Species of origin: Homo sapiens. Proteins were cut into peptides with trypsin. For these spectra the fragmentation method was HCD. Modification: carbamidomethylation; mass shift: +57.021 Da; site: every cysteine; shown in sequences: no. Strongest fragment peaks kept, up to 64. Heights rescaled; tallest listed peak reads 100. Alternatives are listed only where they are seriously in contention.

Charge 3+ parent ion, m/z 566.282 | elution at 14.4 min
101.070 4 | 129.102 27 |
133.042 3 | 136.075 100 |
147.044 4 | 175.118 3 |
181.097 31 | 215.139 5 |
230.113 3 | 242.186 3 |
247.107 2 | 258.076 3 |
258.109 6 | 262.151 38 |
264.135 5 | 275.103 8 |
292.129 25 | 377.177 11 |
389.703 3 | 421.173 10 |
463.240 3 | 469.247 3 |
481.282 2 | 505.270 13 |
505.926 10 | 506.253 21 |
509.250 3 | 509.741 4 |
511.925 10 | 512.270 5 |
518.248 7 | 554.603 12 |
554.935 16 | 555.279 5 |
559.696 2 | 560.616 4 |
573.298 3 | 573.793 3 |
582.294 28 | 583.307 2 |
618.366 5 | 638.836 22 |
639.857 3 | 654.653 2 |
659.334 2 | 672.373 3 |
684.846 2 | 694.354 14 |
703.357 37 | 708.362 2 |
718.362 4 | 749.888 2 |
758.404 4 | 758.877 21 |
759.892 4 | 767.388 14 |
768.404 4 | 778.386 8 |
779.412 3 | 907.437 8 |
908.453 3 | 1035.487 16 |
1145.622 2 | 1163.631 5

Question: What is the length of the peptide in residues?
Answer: The peptide is 13 residues long.

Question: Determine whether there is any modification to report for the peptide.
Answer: No reportable modification.

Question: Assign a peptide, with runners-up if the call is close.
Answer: YQELKQECIKDSR
Estimated confidence: firm, 99%

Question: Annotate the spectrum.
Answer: Imm-Q 101.070 | Imm-C(cam) 133.042 | Imm-Y 136.075 | y1 175.118 | int QE-CO 230.113 | int LK 242.186 | int QE 258.109 | y2 262.151 | a2 264.135 | b2-NH3 275.103 | b2 292.129 | y3 377.177 | b3 421.173 | y4 505.270 | y12³⁺ 511.925 | y8²⁺ 518.248 | y9²⁺ 582.294 | y10²⁺ 638.836 | y11-H2O²⁺ 694.354 | y11²⁺ 703.357 | y12-NH3²⁺ 758.877 | y12²⁺ 767.388 | y6 778.386 | y7 907.437 | y8 1035.487